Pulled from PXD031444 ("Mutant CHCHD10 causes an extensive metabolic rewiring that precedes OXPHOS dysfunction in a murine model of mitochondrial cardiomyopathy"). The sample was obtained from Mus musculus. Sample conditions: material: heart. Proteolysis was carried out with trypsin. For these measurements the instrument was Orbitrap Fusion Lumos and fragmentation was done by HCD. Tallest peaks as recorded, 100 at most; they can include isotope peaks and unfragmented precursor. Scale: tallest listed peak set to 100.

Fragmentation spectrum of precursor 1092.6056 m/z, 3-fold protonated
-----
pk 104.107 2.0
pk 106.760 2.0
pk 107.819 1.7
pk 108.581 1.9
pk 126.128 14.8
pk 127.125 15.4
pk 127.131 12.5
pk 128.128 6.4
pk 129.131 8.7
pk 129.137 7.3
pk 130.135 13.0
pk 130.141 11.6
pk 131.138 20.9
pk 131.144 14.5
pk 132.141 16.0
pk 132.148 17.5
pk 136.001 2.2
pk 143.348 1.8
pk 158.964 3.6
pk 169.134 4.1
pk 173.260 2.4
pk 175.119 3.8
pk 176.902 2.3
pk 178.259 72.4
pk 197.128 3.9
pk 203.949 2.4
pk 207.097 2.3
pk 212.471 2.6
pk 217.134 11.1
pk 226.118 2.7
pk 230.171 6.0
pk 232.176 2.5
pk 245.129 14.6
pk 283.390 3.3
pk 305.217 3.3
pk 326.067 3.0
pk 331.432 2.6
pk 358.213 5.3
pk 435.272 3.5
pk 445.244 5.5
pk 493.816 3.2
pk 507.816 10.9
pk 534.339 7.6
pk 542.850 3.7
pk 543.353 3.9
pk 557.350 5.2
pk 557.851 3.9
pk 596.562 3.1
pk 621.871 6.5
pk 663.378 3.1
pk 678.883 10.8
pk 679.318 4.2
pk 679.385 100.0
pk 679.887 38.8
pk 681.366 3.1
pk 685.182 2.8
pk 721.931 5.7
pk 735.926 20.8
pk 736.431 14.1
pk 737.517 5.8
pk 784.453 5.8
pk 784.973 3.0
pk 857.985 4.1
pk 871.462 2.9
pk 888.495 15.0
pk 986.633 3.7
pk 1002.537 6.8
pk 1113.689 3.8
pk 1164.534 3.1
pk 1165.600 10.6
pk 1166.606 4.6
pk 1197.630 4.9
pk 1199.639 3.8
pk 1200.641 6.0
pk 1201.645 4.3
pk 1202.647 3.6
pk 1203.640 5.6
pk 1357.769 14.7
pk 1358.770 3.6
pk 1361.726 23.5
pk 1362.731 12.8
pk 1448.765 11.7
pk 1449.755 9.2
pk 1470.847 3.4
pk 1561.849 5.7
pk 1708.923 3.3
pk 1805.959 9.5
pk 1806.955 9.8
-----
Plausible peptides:
1) (tmtpro)-K(tmtpro)NYVEDIPFLSPVYNPQEVFIR	near certain
Modifications: a TMTpro tag on the N-terminus and a TMTpro tag on K1
Precursor error: +1.9 ppm
Matched intensity: 75%
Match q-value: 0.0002
Species: Mus musculus
Precursor neutral mass: 3274.795 Da
Assignments: b6(2+) at 679.385 | b6(2+) iso1 at 679.887 | y11 at 1361.726 | reporter ion at 131.138 | b7(2+) at 735.926 | reporter ion at 132.148 | reporter ion at 132.141 | reporter ion at 127.125 | y7 at 888.495 | reporter ion at 126.128 | b6 at 1357.769 | PF internal at 245.129 | reporter ion at 131.144 | b7(2+) iso1 at 736.431 | reporter ion at 130.135 | y11 iso1 at 1362.731 | reporter ion at 127.131 | y12 at 1448.765 | reporter ion at 130.141 | PF-28 internal at 217.134 | b3(2+) at 507.816 | y9 at 1165.600 | y15 iso1 at 1806.955 | y15 at 1805.959 | reporter ion at 129.131 | y4 at 534.339 | reporter ion at 129.137 | y8 at 1002.537 | b5(2+) at 621.871 | reporter ion at 128.128 | b1 at 737.517 | b8(2+) at 784.453 | y13 at 1561.849 | PFLS internal at 445.244 | IPF internal at 358.213 | b4(2+) at 557.350 | y9 iso1 at 1166.606 | b9(2+) at 857.985 | PV-28 internal at 169.134 | b4(2+) iso1 at 557.851 | PV internal at 197.128 | b4 at 1113.689 | y1 at 175.119 | a3 at 986.633 | b6 iso1 at 1358.770 | y3 at 435.272 | b7 at 1470.847 | whole tag at 305.217 | y11(2+) at 681.366 | y5 at 663.378 | y7-17 at 871.462 | PQ internal at 226.118